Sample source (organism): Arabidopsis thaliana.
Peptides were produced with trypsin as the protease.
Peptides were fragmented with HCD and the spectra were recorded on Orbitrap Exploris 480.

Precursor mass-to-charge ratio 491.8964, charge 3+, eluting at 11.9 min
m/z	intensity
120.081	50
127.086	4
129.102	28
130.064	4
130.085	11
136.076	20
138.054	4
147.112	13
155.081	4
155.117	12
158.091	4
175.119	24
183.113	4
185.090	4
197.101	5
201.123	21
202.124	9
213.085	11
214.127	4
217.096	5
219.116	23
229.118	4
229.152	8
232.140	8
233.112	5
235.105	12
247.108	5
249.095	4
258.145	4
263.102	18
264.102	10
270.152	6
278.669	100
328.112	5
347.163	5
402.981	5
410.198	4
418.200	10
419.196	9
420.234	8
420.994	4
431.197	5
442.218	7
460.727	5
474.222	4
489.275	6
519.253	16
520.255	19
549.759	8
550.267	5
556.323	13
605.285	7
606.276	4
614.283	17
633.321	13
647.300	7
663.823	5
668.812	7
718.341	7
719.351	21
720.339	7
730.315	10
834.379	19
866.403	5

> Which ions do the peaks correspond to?
175.119: y1, 556.323: y4, 278.669: y4²⁺, 442.218: y7²⁺, 549.759: y9²⁺, 614.283: y10²⁺, 663.823: y11²⁺, 247.108: b2, 158.091: y1-NH3, 270.152: y4-NH3²⁺, 866.403: y7-NH3, 605.285: y10-H2O²⁺, 219.116: a2, 328.112: int(PDD)

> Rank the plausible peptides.
M(+15.99)VENTPDDPRQR
Probability correct: 99%

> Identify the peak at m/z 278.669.
The signal at m/z 278.669 corresponds to y4²⁺, namely the last 4 residues (PRQR), charge 2+.